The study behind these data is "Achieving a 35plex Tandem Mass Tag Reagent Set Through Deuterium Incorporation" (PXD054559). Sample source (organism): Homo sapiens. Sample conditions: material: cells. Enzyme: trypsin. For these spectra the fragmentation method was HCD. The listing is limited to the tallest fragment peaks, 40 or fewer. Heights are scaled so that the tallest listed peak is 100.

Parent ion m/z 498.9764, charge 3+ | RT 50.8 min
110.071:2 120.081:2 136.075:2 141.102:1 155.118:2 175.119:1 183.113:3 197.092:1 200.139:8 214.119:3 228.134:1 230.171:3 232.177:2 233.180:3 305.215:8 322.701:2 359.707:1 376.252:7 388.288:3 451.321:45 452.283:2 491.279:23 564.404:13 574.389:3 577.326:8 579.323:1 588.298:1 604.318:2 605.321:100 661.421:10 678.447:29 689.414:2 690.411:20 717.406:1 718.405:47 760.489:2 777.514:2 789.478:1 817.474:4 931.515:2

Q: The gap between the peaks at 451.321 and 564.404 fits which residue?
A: The gap is 113.083, which matches leucine or isoleucine (L/I), residue mass 113.084.

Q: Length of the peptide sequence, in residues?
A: Residues: 8.

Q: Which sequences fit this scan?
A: (tmtpro)-ADNLVNLK(tmtpro) - secure

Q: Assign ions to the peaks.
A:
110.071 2 none
120.081 2 none
136.075 2 none
141.102 1 none
155.118 2 none
175.119 1 none
183.113 3 none
197.092 1 none
200.139 8 int(NL-CO)
214.119 3 int(VN)
228.134 1 int(NL)
230.171 3 none
232.177 2 none
233.180 3 none
305.215 8 tag ion
322.701 2 none
359.707 1 none
376.252 7 b1
388.288 3 none
451.321 45 y1
452.283 2 none
491.279 23 b2
564.404 13 y2
574.389 3 none
577.326 8 a3
579.323 1 none
588.298 1 b3-NH3
604.318 2 none
605.321 100 b3
661.421 10 y3-NH3
678.447 29 y3
689.414 2 none
690.411 20 a4
717.406 1 none
718.405 47 b4
760.489 2 y4-NH3
777.514 2 y4
789.478 1 a5
817.474 4 b5
931.515 2 b6

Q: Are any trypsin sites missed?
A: Count: 0.